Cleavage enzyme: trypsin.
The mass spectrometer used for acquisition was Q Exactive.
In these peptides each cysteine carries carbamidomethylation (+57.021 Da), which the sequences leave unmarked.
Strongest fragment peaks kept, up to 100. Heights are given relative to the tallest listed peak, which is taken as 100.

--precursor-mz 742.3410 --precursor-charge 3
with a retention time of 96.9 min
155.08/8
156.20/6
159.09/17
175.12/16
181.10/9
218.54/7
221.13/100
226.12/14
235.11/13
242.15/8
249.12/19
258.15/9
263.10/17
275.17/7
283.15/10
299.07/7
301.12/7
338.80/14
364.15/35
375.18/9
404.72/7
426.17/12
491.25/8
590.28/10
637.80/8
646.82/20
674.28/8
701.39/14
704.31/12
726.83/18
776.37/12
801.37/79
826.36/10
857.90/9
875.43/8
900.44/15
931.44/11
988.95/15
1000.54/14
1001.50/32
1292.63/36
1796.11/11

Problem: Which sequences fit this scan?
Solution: TFDFYVCPGHTVPTGCGGPR
Assignment confidence: 99%

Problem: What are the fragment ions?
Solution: 221.13 -> a2; 801.37 -> y8; 1292.63 -> y13; 364.15 -> b3; 1001.50 -> y10; 646.82 -> y13²⁺; 249.12 -> b2; 726.83 -> y14²⁺; 263.10 -> internal FD; 175.12 -> y1; 988.95 -> y18²⁺; 900.44 -> y9; 235.11 -> internal FD-CO; 426.17 -> internal DFY; 776.37 -> y15²⁺; 931.44 -> y17²⁺; 857.90 -> y16²⁺; 674.28 -> b5; 155.08 -> internal PG